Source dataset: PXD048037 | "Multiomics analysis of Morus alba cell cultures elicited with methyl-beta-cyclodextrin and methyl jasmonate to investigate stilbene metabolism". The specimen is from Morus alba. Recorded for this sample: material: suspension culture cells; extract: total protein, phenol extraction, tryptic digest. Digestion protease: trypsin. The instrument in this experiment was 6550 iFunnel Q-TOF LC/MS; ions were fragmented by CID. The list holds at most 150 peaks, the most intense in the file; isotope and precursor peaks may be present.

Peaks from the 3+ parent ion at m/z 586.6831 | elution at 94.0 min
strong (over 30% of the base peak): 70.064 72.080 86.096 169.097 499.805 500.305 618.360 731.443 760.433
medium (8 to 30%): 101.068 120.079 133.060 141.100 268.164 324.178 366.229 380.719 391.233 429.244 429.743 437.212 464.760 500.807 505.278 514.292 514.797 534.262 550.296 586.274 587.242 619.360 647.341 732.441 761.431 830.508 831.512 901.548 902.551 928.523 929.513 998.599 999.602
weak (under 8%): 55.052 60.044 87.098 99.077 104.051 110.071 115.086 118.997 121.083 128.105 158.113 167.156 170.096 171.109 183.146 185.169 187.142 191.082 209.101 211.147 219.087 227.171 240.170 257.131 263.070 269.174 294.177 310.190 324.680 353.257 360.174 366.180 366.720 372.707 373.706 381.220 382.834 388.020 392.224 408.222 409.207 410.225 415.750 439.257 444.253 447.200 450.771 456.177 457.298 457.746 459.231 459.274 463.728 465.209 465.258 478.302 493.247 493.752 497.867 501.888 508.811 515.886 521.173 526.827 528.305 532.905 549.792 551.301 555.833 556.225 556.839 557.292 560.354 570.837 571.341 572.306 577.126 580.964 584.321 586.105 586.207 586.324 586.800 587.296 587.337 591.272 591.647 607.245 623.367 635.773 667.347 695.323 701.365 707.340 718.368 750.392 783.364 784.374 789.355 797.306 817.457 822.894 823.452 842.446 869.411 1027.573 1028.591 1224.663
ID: IDHALPLPAVLINPFK, very strong
Molecular formula: C85H136N20O20; Explained intensity: 65%; Bonds covered: 12 of 15; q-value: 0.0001; Source protein: Pyrophosphate--fructose 6-phosphate 1-phosphotransferase subunit beta (PFP-BETA, W9RHD5); Precursor neutral mass: 1757.027 Da
Fragment annotation:
imm P	70.064
y9 2+	499.805
imm L/I	86.096
y9 2+ isotope	500.305
internal PA	169.097
imm V	72.080
y5	618.360
b7	760.433
y6	731.443
a7	732.441
b6 2+	324.178
b7 2+	380.719
y8	901.548
y7	830.508
b5	550.296
y9	998.599
b8 2+ isotope	429.743
b9	928.523
b8 2+	429.244
y7 isotope	831.512
b4	437.212
y3	391.233
b7 isotope	761.431
internal PAV	268.164
imm F	120.079
y5 isotope	619.360
y6 2+	366.229
b10 2+	514.292
b6	647.341
a10	999.602
y8 isotope	902.551
y4	505.278
b9 2+	464.760
y9 2+ 2nd isotope	500.807
b10 2+ isotope	514.797
b9 2+ isotope	465.258
imm L/I isotope	87.098
b3	366.180
b10	1027.573
y2	294.177
internal HA	209.101
b5 isotope	551.301
b11 2+	570.837
b6 2+ isotope	324.680
imm H	110.071
b7 2+ isotope	381.220
internal PLPAV	478.302